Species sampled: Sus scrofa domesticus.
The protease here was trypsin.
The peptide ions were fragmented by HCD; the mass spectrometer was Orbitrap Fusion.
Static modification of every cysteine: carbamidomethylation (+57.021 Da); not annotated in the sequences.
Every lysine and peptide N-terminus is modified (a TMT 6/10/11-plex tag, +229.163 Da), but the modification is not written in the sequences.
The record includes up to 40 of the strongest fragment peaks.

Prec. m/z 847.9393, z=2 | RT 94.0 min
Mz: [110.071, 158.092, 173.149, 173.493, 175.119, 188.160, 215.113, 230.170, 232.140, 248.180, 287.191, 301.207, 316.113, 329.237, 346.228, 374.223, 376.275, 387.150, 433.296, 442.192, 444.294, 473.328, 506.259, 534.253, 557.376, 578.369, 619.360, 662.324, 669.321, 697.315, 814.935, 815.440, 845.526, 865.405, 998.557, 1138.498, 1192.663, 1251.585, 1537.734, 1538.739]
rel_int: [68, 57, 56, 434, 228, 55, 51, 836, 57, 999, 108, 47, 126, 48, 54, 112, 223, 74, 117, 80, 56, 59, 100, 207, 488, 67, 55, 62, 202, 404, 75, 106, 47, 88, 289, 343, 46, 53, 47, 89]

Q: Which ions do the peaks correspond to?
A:
158.092	y1-NH3
175.119	y1
215.113	y2-NH3
230.170	intact tag
232.140	y2
287.191	b1
346.228	a2
374.223	b2
442.192	PATGD internal
444.294	y4
506.259	a3
534.253	b3
557.376	y5
669.321	a4
697.315	b4
865.405	b6
998.557	y10
1138.498	b9
1251.585	b10

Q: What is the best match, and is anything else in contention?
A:
#1 GSCYPATGDLLVGR - 99%

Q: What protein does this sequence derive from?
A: Laminin subunit beta-2 (LAMB2, A0A8D0Q8X1), residues 128 to 141; the same sequence is also encoded elsewhere (other genes: 11).

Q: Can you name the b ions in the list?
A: b1, b2, b3, b4, b6, b9 and b10.

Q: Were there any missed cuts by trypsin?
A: No site was missed.